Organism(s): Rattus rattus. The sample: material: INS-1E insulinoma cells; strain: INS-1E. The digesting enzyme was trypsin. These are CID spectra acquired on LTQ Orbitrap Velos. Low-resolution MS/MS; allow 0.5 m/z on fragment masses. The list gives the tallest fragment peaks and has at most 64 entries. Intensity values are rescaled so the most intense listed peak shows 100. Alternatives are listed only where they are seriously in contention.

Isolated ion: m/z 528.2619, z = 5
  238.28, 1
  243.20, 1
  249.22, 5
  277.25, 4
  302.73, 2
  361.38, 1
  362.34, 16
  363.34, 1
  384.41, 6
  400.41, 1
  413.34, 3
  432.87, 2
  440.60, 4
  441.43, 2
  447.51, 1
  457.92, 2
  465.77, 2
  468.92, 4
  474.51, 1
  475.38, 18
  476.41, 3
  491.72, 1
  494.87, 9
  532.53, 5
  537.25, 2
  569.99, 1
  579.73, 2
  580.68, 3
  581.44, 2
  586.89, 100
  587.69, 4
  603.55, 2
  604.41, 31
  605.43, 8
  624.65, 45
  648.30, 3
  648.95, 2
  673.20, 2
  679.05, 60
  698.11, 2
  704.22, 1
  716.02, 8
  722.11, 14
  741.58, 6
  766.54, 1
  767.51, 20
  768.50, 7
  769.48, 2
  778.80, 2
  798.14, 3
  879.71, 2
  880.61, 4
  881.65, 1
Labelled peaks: 362.34 b1, 363.34 b1 isotope, 413.34 y3, 457.92 y7²⁺, 475.38 b2, 476.41 b2 isotope, 494.87 y12³⁺, 586.89 y14³⁺, 604.41 b3, 605.43 b3 isotope, 624.65 y15³⁺, 648.30 y10²⁺, 679.05 y16³⁺, 722.11 y17³⁺, 741.58 y12²⁺, 767.51 b4, 768.50 b4 isotope, 879.71 y14²⁺, 880.61 b5, 881.65 b5 isotope
Peptide: [iTRAQ8plex]-GLEYLYLSVHDEDRDDHTR
Confidence: 0.99
Modifications: an iTRAQ 8-plex tag on the N-terminus | Molecular formula: C107[13C]7H173N32[15N]O39 | Mass error: -1.6 ppm | Matched intensity: 81% | Backbone bonds with an ion: 9 of 18 | Neutral mass: 2636.273 Da | Residues the ladder does not order: Y6-L7, S8-V9, H10-E12, D13-D16, H17-R19